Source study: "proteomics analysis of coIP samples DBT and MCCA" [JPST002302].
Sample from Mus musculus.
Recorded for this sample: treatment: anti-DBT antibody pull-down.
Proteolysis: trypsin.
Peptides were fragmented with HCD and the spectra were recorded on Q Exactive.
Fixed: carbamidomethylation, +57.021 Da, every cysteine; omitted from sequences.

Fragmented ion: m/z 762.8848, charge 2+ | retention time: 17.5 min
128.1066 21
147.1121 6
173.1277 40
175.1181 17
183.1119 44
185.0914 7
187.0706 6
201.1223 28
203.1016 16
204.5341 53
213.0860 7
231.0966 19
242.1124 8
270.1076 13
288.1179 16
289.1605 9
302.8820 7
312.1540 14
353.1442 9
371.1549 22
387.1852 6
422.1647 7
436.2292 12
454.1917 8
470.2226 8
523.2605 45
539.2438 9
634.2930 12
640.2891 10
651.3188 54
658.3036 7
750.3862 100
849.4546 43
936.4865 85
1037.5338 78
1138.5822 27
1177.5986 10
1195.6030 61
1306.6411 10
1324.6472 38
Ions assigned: 173.1277 -> a2, 175.1181 -> y1, 183.1119 -> b2-H2O, 185.0914 -> internal TT-H2O, 187.0706 -> internal Q[+0.9840]G, 201.1223 -> b2, 203.1016 -> internal TT, 213.0860 -> internal TQ[+0.9840]-H2O, 231.0966 -> internal TQ[+0.9840], 270.1076 -> internal TQ[+0.9840]G-H2O, 288.1179 -> internal TQ[+0.9840]G, 289.1605 -> y2, 312.1540 -> b3-H2O, 387.1852 -> b4, 436.2292 -> y3, 470.2226 -> b5-H2O, 523.2605 -> y4, 634.2930 -> y5-NH3, 651.3188 -> y5, 658.3036 -> b7-H2O, 750.3862 -> y6, 849.4546 -> y7, 936.4865 -> y8, 1037.5338 -> y9, 1138.5822 -> y10, 1177.5986 -> y11-H2O, 1195.6030 -> y11, 1306.6411 -> y12-H2O, 1324.6472 -> y12
Plausible peptides:
1. VTQ[+0.9840]GTTSVVQSFNR, 99%
Modified residues: deamidation on Q3
Elemental formula: C64H105N19O24
Share of listed intensity explained: 84%
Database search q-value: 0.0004
Neutral mass: 1523.755 Da
Order taken from the database: V1-T2